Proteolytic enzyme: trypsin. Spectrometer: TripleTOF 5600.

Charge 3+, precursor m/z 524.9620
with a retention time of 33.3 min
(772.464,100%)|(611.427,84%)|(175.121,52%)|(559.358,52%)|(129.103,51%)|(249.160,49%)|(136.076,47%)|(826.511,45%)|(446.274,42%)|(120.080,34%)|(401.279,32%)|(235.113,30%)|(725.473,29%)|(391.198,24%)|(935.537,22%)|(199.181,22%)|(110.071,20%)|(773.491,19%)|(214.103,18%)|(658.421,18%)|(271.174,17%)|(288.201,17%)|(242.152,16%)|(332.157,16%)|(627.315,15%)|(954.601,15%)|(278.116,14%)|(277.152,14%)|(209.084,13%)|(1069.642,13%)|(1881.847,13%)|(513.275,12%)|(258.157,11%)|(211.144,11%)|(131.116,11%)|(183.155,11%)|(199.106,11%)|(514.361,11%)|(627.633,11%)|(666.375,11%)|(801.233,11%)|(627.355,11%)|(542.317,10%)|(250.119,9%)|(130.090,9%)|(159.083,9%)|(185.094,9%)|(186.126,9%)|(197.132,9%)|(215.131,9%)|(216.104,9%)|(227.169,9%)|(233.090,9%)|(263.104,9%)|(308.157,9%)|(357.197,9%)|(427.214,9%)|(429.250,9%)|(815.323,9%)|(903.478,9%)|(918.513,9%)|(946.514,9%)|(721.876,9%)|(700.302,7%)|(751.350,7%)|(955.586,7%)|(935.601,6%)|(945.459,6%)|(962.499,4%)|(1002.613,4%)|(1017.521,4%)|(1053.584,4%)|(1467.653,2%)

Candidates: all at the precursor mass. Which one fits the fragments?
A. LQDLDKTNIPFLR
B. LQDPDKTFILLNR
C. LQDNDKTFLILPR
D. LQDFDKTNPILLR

LQDFDKTNPILLR, listed as D. Compare the matched b and y ions: 5 for A, 4 for B, 4 for C and 10 for D.

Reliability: 99%
Peak labels:
- immonium F, 120.08
- y1, 175.12
- b2, 242.15
- y2-NH3, 271.17
- y2, 288.20
- int. FDK, 391.20
- y3, 401.28
- y5, 611.43
- y11++, 666.38
- y12-NH3++, 721.88
- y6, 725.47
- y7, 826.51
- y8, 954.60
- y9, 1069.64